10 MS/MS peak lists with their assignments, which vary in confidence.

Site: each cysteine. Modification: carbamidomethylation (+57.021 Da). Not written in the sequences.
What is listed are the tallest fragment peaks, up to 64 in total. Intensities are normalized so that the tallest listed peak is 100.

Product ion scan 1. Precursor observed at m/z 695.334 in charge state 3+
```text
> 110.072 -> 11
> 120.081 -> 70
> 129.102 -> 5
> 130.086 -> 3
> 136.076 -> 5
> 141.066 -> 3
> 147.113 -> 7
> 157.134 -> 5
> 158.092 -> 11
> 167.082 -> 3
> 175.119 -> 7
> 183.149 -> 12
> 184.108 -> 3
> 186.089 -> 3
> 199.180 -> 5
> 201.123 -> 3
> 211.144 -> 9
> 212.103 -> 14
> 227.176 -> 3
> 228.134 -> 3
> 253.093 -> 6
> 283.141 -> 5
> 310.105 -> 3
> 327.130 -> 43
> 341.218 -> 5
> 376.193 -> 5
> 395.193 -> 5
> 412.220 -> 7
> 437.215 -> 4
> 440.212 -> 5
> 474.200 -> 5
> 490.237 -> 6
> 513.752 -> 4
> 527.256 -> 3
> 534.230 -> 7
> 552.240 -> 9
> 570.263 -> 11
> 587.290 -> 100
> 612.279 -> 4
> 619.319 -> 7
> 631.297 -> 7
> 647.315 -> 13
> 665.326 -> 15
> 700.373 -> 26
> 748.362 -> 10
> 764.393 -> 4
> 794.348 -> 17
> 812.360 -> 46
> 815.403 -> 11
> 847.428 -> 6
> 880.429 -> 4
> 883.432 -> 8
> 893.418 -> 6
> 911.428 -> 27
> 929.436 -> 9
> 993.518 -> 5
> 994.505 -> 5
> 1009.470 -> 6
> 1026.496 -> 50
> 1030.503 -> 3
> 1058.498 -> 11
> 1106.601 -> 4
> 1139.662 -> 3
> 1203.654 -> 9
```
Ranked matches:
1. EAVHDLM(ox)VFPNDIPNSGGR: 99%
Intensity explained: 84%
From protein: Midasin (SFRICE_001304, A0A2H1V7K6)
Species: Spodoptera frugiperda
Neutral mass: 2082.980 Da
Peak assignments:
* 175.119 = y1
* 376.193 = y4
* 490.237 = y5
* 587.290 = y6
* 700.373 = y7
* 815.403 = y8
* 929.436 = y9
* 1026.496 = y10
* 513.752 = y10^2+
* 437.215 = b4
* 552.240 = b5
* 665.326 = b6
* 812.360 = b7
* 911.428 = b8
* 1058.498 = b9
* 158.092 = y1-17
* 570.263 = y6-17
* 1009.470 = y10-17
* 534.230 = b5-18
* 647.315 = b6-18
* 748.362 = b7-64
* 794.348 = b7-18
* 847.428 = b8-64
* 893.418 = b8-18
* 994.505 = b9-64
* 883.432 = a8
* 1030.503 = a9
* 183.149 = internal-IP-28
* 184.108 = internal-PN-28
* 211.144 = internal-IP
* 212.103 = internal-PN
* 253.093 = internal-HD
* 327.130 = internal-PND
* 412.220 = internal-IPNS
* 440.212 = internal-PNDI
* 474.200 = internal-FPND
* 110.072 = imm(H)
* 120.081 = imm(F)

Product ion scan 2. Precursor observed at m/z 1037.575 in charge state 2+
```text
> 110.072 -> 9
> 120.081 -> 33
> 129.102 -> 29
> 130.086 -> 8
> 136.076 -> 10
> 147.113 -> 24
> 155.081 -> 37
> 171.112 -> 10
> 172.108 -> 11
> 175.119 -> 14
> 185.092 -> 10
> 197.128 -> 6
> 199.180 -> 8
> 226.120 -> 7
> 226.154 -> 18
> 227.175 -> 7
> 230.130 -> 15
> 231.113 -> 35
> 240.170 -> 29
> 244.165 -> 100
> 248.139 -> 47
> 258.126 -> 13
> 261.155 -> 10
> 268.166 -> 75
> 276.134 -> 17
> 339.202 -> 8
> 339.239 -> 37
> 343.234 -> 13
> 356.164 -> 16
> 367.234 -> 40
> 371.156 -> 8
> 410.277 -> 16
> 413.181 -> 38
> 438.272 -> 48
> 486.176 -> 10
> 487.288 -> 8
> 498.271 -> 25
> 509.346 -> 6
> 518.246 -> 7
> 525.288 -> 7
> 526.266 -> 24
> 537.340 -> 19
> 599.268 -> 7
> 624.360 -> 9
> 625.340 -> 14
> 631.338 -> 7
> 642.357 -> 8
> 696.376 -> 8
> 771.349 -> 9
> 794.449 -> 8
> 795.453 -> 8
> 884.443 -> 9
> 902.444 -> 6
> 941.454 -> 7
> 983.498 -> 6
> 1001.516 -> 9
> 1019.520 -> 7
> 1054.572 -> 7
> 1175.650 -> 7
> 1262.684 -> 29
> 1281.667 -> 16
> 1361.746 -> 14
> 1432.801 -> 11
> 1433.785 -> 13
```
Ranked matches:
1. QFPGLVAVSSTLESTTLVPK: 90%
Intensity explained: 64%
Neutral mass: 2073.135 Da
Peak assignments:
* 147.113 = y1
* 244.165 = y2
* 343.234 = y3
* 1175.650 = y11
* 1262.684 = y12
* 1361.746 = y13
* 1432.801 = y14
* 276.134 = b2
* 642.357 = b6
* 129.102 = y1-18
* 130.086 = y1-17
* 226.154 = y2-18
* 258.126 = b2-18
* 356.164 = b3-17
* 413.181 = b4-17
* 526.266 = b5-17
* 625.340 = b6-17
* 696.376 = b7-17
* 794.449 = b8-18
* 248.139 = a2
* 155.081 = internal-PG
* 171.112 = internal-GL
* 197.128 = internal-VP
* 268.166 = internal-PGL
* 367.234 = internal-PGLV
* 438.272 = internal-PGLVA
* 537.340 = internal-PGLVAV
* 120.081 = imm(F)
* 795.453 = b8-18 13C

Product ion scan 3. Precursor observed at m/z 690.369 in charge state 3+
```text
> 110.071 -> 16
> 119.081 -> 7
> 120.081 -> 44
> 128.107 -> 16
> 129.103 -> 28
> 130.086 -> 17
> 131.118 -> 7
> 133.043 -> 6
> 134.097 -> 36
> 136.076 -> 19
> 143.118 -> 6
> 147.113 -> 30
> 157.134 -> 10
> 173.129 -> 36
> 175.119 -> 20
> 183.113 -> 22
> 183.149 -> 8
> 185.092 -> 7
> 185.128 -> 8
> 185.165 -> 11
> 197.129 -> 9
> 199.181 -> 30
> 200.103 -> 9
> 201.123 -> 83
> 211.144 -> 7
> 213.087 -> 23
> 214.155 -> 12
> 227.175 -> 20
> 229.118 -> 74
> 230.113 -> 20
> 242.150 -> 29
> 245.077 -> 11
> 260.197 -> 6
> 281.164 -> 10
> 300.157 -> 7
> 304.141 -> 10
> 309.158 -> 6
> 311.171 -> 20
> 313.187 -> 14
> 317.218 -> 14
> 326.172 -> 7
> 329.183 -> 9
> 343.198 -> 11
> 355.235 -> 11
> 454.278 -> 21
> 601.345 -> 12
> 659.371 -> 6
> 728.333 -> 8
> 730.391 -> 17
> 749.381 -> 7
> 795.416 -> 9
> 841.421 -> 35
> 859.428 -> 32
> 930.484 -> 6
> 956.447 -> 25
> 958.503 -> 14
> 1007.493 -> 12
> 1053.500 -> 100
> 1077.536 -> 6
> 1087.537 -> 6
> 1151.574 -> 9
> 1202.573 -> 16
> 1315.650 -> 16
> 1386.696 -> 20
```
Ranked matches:
1. VTQLLQALDEVEEFHGIK: 99%
Intensity explained: 66%
Neutral mass: 2068.085 Da
Peak assignments:
* 147.113 = y1
* 260.197 = y2
* 317.218 = y3
* 454.278 = y4
* 601.345 = y5
* 730.391 = y6
* 859.428 = y7
* 958.503 = y8
* 1087.537 = y9
* 1202.573 = y10
* 1315.650 = y11
* 1386.696 = y12
* 201.123 = b2
* 329.183 = b3
* 129.103 = y1-18
* 130.086 = y1-17
* 841.421 = y7-18
* 183.113 = b2-18
* 311.171 = b3-18
* 173.129 = a2
* 157.134 = internal-AL-28
* 185.128 = internal-AL
* 199.181 = internal-LL-28
* 200.103 = internal-QA
* 214.155 = internal-QL-28
* 227.175 = internal-LL
* 229.118 = internal-LD
* 230.113 = internal-TQ
* 242.150 = internal-QL
* 245.077 = internal-DE
* 300.157 = internal-ALD
* 313.187 = internal-LQA
* 343.198 = internal-TQL
* 355.235 = internal-QLL
* 110.071 = imm(H)
* 120.081 = imm(F)

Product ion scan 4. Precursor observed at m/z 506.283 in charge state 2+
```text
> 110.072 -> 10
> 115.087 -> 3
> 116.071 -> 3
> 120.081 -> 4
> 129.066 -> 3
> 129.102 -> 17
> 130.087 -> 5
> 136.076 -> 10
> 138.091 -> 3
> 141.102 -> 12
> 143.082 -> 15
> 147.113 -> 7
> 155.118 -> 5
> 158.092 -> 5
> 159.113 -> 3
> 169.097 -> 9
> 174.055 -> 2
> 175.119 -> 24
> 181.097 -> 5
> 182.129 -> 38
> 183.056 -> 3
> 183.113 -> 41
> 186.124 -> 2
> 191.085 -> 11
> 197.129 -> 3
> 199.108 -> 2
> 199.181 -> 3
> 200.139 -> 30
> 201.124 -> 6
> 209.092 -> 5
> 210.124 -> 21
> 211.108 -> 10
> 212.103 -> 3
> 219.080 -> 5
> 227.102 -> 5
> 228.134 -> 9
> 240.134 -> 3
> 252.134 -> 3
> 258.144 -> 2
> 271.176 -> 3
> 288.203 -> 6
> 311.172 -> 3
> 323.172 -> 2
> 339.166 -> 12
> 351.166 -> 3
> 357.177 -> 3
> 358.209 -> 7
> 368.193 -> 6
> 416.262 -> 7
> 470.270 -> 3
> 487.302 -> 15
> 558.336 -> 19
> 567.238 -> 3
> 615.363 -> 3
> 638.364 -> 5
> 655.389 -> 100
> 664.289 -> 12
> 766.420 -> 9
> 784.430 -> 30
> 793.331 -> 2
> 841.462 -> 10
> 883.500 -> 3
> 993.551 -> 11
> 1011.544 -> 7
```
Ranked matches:
1. QVEPAAQLR: 99%
Intensity explained: 59%
From protein: Uncharacterized protein LOC118270720 (LOC118270720, A0A9R0DV24)
Species: Spodoptera frugiperda
Neutral mass: 1010.551 Da
Peak assignments:
* 175.119 = y1
* 288.203 = y2
* 416.262 = y3
* 487.302 = y4
* 558.336 = y5
* 655.389 = y6
* 784.430 = y7
* 883.500 = y8
* 228.134 = b2
* 357.177 = b3
* 158.092 = y1-17
* 271.176 = y2-17
* 470.270 = y4-17
* 638.364 = y6-17
* 766.420 = y7-18
* 210.124 = b2-18
* 211.108 = b2-17
* 339.166 = b3-18
* 200.139 = a2
* 115.087 = internal-AA-28
* 141.102 = internal-PA-28
* 143.082 = internal-AA
* 169.097 = internal-PA
* 199.108 = internal-EP-28
* 209.092 = internal-EP-18
* 227.102 = internal-EP
* 240.134 = internal-PAA
* 368.193 = internal-PAAQ

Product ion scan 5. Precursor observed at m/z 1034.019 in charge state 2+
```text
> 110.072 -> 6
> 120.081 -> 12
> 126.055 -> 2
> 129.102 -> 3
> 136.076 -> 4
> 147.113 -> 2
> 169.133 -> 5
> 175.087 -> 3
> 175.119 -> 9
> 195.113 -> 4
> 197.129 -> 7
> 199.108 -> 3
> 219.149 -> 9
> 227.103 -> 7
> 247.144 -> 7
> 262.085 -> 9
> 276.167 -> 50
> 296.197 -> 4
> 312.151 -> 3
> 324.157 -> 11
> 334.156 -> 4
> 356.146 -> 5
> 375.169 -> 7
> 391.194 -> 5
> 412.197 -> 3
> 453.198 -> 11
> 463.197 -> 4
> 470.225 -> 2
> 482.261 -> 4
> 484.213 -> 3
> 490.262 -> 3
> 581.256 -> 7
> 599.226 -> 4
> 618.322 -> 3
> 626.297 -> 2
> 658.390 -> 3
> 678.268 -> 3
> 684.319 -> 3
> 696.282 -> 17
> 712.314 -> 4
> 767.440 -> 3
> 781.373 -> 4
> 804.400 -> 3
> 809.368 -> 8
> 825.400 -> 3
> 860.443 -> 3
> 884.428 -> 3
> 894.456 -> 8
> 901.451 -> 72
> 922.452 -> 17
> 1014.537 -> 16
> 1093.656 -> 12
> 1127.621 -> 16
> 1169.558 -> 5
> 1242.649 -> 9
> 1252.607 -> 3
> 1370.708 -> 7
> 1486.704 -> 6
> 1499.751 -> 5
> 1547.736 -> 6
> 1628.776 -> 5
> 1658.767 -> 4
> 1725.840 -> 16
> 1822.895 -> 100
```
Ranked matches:
1. VADPVVSFCETVVETSSLK: 60%
2. anything else: 40%
Neutral mass: 2066.023 Da
Peak assignments:
* 147.113 = y1
* 1252.607 = y11
* 1486.704 = y13
* 482.261 = b5
* 129.102 = y1-18
* 120.081 = imm(F)

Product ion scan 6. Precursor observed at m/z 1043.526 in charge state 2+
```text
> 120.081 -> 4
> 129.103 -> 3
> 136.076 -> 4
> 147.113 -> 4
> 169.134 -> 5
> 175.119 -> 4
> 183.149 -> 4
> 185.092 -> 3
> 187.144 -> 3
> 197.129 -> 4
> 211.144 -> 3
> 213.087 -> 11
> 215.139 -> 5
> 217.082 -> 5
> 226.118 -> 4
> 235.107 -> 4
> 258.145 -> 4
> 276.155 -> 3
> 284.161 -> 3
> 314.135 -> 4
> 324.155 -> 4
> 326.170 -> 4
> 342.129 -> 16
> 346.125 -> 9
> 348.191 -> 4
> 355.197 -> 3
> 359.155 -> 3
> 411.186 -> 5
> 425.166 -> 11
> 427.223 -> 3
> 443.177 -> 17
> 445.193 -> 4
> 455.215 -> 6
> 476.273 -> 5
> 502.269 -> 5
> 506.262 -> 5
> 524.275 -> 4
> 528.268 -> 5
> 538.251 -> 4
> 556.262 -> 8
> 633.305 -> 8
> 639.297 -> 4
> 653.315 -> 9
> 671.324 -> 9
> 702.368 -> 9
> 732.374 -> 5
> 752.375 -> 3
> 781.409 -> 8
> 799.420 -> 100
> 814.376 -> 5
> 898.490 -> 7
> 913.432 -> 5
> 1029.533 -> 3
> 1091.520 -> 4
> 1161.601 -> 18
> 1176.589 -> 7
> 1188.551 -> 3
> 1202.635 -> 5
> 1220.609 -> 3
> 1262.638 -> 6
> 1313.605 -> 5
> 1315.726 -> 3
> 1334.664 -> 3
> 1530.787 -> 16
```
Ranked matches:
1. IPDETPVSAFMVPPESIEK: 99%
Intensity explained: 75%
Neutral mass: 2085.037 Da
Peak assignments:
* 147.113 = y1
* 276.155 = y2
* 476.273 = y4
* 702.368 = y6
* 799.420 = y7
* 898.490 = y8
* 1029.533 = y9
* 1176.589 = y10
* 1334.664 = y12
* 1530.787 = y14
* 211.144 = b2
* 326.170 = b3
* 455.215 = b4
* 556.262 = b5
* 653.315 = b6
* 752.375 = b7
* 1188.551 = b11
* 129.103 = y1-18
* 258.145 = y2-18
* 781.409 = y7-18
* 506.262 = y9-18^2+
* 538.251 = b5-18
* 183.149 = a2
* 528.268 = a5
* 169.134 = internal-PV-28
* 185.092 = internal-PD-28
* 197.129 = internal-PV
* 213.087 = internal-PD
* 217.082 = internal-ES
* 284.161 = internal-PVS
* 314.135 = internal-PES
* 324.155 = internal-PPE
* 342.129 = internal-PDE
* 346.125 = internal-DET
* 355.197 = internal-PVSA
* 411.186 = internal-PPES
* 443.177 = internal-PDET
* 502.269 = internal-PVSAF
* 524.275 = internal-PPESI
* 633.305 = internal-PVSAFM
* 639.297 = internal-PDETPV
* 120.081 = imm(F)

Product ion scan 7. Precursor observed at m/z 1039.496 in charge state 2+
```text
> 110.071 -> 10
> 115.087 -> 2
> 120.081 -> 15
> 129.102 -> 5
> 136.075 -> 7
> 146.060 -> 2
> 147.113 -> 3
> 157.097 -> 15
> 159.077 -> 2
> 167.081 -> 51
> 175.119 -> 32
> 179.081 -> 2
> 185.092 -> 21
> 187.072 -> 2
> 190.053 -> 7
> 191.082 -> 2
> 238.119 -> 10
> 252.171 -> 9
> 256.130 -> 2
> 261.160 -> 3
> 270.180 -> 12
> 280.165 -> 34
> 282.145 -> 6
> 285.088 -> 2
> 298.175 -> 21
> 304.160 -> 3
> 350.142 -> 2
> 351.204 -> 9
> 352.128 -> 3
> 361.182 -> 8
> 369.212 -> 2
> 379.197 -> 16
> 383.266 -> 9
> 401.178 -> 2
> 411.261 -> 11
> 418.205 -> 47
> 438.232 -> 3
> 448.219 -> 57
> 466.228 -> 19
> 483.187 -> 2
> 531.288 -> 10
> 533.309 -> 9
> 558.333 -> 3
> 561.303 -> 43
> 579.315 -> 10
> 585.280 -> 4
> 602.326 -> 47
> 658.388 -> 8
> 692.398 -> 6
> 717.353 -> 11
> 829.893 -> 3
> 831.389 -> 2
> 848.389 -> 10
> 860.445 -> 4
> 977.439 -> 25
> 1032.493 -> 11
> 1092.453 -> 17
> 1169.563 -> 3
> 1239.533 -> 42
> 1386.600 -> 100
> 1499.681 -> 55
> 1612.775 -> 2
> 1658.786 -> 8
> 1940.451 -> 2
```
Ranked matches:
1. (pyro)-QVAPSIIFFDEMDAIGGER: 99%
Intensity explained: 85%
Neutral mass: 2076.977 Da
Peak assignments:
* 175.119 = y1
* 304.160 = y2
* 361.182 = y3
* 418.205 = y4
* 531.288 = y5
* 602.326 = y6
* 717.353 = y7
* 848.389 = y8
* 977.439 = y9
* 1092.453 = y10
* 1239.533 = y11
* 1386.600 = y12
* 1499.681 = y13
* 1612.775 = y14
* 282.145 = b3
* 379.197 = b4
* 466.228 = b5
* 579.315 = b6
* 692.398 = b7
* 401.178 = y4-17
* 448.219 = b5-18
* 561.303 = b6-18
* 351.204 = a4
* 438.232 = a5
* 157.097 = internal-PS-28
* 159.077 = internal-DA-28
* 167.081 = internal-PS-18
* 185.092 = internal-PS
* 187.072 = internal-DA
* 238.119 = internal-APS-18
* 256.130 = internal-APS
* 261.160 = internal-IF
* 280.165 = internal-PSI-18
* 298.175 = internal-PSI
* 369.212 = internal-APSI
* 411.261 = internal-PSII
* 558.333 = internal-PSIIF
* 120.081 = imm(F)

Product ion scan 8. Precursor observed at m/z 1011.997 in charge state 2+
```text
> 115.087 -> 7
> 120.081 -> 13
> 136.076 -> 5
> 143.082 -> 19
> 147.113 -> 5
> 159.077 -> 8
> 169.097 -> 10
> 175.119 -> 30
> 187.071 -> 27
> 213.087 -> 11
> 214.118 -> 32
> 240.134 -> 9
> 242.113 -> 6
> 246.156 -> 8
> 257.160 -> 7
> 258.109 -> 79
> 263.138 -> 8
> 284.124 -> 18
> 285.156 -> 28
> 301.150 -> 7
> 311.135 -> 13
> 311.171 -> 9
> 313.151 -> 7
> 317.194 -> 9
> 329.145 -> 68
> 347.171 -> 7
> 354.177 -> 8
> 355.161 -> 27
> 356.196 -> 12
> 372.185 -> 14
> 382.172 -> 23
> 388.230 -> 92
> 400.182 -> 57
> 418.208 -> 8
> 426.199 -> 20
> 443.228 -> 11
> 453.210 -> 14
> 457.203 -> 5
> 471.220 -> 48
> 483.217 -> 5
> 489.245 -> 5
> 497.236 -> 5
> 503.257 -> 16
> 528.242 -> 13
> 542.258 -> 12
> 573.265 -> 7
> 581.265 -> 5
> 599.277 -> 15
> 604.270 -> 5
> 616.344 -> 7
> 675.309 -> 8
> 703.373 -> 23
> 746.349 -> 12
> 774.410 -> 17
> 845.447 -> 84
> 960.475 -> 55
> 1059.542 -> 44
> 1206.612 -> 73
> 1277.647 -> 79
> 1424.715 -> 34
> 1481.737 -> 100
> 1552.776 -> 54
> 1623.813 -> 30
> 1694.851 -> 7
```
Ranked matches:
1. DAAAAAAGFAFVDAASLDAAAR: 99%
Intensity explained: 85%
Neutral mass: 2021.979 Da
Peak assignments:
* 175.119 = y1
* 246.156 = y2
* 317.194 = y3
* 388.230 = y4
* 503.257 = y5
* 616.344 = y6
* 703.373 = y7
* 774.410 = y8
* 845.447 = y9
* 960.475 = y10
* 1059.542 = y11
* 1206.612 = y12
* 1277.647 = y13
* 1424.715 = y14
* 1481.737 = y15
* 1552.776 = y16
* 1623.813 = y17
* 1694.851 = y18
* 187.071 = b2
* 258.109 = b3
* 329.145 = b4
* 400.182 = b5
* 471.220 = b6
* 542.258 = b7
* 599.277 = b8
* 746.349 = b9
* 311.135 = b4-18
* 382.172 = b5-18
* 453.210 = b6-18
* 581.265 = b8-18
* 159.077 = a2
* 301.150 = a4
* 372.185 = a5
* 443.228 = a6
* 115.087 = internal-AA-28
* 143.082 = internal-AA
* 214.118 = internal-AAA
* 285.156 = internal-AAAA
* 347.171 = internal-AAGF
* 120.081 = imm(F)

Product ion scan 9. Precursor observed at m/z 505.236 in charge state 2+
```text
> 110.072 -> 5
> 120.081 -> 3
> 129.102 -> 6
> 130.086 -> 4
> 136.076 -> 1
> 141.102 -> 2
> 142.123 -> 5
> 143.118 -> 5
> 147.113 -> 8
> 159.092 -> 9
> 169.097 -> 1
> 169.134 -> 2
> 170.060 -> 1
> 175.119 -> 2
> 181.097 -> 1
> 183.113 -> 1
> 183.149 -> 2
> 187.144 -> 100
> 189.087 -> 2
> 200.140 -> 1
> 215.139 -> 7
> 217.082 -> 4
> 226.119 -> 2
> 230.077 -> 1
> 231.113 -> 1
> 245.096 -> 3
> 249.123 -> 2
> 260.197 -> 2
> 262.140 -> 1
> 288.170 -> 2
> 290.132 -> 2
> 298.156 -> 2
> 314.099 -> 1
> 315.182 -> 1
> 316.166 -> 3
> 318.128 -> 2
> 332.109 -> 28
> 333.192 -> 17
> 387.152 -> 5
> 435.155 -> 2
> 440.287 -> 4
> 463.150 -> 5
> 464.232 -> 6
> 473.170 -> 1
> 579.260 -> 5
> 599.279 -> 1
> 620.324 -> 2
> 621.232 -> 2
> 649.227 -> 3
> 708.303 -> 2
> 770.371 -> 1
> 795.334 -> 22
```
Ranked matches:
1. TISEDMWK: 99%
Intensity explained: 76%
Neutral mass: 1008.457 Da
Peak assignments:
* 147.113 = y1
* 333.192 = y2
* 464.232 = y3
* 579.260 = y4
* 290.132 = y4^2+
* 708.303 = y5
* 795.334 = y6
* 215.139 = b2
* 129.102 = y1-18
* 130.086 = y1-17
* 315.182 = y2-18
* 316.166 = y2-17
* 187.144 = a2
* 189.087 = internal-SE-28
* 217.082 = internal-SE
* 314.099 = internal-SED-18
* 318.128 = internal-MW
* 332.109 = internal-SED
* 463.150 = internal-SEDM
* 159.092 = imm(W)

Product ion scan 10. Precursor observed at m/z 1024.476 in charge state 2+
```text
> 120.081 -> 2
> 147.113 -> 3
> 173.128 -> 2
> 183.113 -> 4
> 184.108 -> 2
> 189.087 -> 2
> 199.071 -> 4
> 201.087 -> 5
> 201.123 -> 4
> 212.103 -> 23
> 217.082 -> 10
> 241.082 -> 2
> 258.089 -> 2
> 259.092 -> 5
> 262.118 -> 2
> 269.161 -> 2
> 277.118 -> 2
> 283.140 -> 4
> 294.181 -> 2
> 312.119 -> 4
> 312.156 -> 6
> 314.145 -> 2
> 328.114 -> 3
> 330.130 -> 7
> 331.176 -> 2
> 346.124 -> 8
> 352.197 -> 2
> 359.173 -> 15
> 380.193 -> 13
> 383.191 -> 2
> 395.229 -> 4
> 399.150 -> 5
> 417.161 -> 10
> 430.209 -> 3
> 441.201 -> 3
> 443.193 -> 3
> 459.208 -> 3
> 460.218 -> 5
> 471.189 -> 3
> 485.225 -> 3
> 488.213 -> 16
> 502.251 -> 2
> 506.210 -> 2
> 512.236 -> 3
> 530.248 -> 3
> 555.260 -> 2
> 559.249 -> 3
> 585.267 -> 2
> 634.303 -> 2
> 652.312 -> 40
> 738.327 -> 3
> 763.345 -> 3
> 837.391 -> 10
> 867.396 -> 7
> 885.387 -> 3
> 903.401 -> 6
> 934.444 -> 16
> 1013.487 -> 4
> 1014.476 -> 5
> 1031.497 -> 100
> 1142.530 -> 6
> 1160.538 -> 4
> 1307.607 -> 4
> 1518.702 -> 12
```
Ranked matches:
1. LSEEAPNFEPPGQPCTFK: 99%
Intensity explained: 89%
Neutral mass: 2046.937 Da
Peak assignments:
* 147.113 = y1
* 294.181 = y2
* 395.229 = y3
* 555.260 = y4
* 652.312 = y5
* 837.391 = y7
* 934.444 = y8
* 1031.497 = y9
* 1160.538 = y10
* 1307.607 = y11
* 1518.702 = y13
* 201.123 = b2
* 459.208 = b4
* 530.248 = b5
* 634.303 = y5-18
* 763.345 = y6-17
* 1013.487 = y9-18
* 1014.476 = y9-17
* 1142.530 = y10-18
* 183.113 = b2-18
* 312.156 = b3-18
* 441.201 = b4-18
* 512.236 = b5-18
* 173.128 = a2
* 502.251 = a5
* 184.108 = internal-PN-28
* 189.087 = internal-SE-28
* 199.071 = internal-SE-18
* 201.087 = internal-EA
* 212.103 = internal-PN
* 217.082 = internal-SE
* 241.082 = internal-EE-18
* 258.089 = internal-PC
* 259.092 = internal-EE
* 262.118 = internal-NF
* 277.118 = internal-FE
* 283.140 = internal-APN
* 312.119 = internal-EEA-18
* 328.114 = internal-SEE-18
* 330.130 = internal-EEA
* 346.124 = internal-SEE
* 359.173 = internal-PNF
* 380.193 = internal-PPGQ
* 417.161 = internal-SEEA
* 430.209 = internal-APNF
* 488.213 = internal-PNFE
* 506.210 = internal-PCTF
* 585.267 = internal-PNFEP
* 120.081 = imm(F)

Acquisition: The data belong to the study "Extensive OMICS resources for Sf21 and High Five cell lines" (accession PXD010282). Species in the dataset: Spodoptera frugiperda and Trichoplusia ni. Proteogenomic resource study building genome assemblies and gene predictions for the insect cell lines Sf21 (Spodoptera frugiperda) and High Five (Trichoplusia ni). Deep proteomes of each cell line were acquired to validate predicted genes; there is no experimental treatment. Cleavage enzyme: trypsin. Note that fragments of known charge are reported as if singly charged.